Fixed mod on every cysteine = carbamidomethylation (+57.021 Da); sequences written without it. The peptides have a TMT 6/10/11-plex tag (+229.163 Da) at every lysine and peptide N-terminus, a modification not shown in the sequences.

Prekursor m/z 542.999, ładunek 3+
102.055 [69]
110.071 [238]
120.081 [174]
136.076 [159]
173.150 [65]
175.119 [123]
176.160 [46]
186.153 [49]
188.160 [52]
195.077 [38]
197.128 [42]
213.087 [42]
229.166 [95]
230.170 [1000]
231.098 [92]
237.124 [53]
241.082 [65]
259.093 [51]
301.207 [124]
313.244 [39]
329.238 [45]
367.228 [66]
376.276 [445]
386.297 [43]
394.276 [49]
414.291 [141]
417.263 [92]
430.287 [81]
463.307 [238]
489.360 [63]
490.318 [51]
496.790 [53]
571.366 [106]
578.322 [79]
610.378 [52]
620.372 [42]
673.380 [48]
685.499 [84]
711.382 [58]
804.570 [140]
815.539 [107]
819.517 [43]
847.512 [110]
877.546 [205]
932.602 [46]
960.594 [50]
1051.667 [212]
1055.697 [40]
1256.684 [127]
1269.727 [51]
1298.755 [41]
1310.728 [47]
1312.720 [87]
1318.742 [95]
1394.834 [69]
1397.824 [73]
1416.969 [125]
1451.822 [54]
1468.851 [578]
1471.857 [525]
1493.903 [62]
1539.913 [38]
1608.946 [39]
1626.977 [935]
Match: VKEYCLK
Certainty: high, 90%
Mods: only the fixed ones
Matched intensity: 35%
Bond coverage: 4 of 6
Assignments:
ion	m/z
immonium E	102.06
immonium Y	136.08
whole tag	230.17
b1	329.24
y1	376.28
y2	489.36
b3	815.54
b4-H2O	960.59
y6	1298.76
p	1626.98

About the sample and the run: The sample analysed here came from Homo sapiens. Conditions of this sample: material: esophageal biopsy; multiplexed: Barrett's esophagus, paired adjacent normal and non-Barrett's control biopsies. Proteolysis was carried out with trypsin. Instrument used: Q Exactive HF-X. The software merged each recognised isotope cluster into one peak at charge 1.